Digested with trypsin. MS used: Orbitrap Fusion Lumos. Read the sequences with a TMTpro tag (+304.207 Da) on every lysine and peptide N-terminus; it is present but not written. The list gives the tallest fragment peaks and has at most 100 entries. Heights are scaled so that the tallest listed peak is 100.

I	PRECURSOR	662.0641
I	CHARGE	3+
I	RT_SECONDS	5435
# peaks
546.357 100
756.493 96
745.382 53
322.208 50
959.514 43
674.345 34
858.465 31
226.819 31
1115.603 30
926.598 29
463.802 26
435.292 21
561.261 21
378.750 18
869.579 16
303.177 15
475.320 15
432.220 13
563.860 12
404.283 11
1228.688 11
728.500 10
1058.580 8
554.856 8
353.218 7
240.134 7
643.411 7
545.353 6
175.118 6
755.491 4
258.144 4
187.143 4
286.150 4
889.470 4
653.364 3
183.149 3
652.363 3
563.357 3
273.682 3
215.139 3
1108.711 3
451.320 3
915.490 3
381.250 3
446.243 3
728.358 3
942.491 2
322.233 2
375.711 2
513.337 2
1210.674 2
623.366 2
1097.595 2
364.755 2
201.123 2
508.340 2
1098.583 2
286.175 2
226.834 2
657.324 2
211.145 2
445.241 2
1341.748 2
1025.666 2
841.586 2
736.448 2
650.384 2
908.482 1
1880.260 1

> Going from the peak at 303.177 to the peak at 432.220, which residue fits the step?
The step is 129.043; glutamate (E) has residue mass 129.043 and matches it.

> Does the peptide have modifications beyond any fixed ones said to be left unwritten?
None.

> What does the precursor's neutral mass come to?
Subtract 1.00728 from the m/z and multiply the result by 3: 1983.170 Da.

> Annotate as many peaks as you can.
{"175.118": "y1+", "303.177": "y2+", "432.220": "y3+", "561.261": "y4+", "674.345": "y5+", "745.382": "y6+", "858.465": "y7+", "959.514": "y8+", "1058.580": "y9+", "1115.603": "y10+", "1228.688": "y11+", "404.283": "b1+", "475.320": "b2+", "546.357": "b3+", "643.411": "b4+", "756.493": "b5+", "869.579": "b6+", "926.598": "b7+", "1025.666": "b8+", "286.150": "y2-NH3+", "657.324": "y5-NH3+", "728.358": "y6-NH3+", "942.491": "y8-NH3+", "1097.595": "y10-H2O+", "1098.583": "y10-NH3+", "1210.674": "y11-H2O+", "1108.711": "b9-H2O+", "728.500": "a5+", "841.586": "a6+", "183.149": "int. PI-CO", "187.143": "int. TL-CO", "201.123": "int. VT", "211.145": "int. PI", "215.139": "int. TL", "240.134": "int. AAP", "258.144": "int. GVT", "286.175": "int. TLA", "353.218": "int. AAPI", "381.250": "int. PILG"}

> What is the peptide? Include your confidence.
{"VAAPILGVTLALEEQR": 0.99}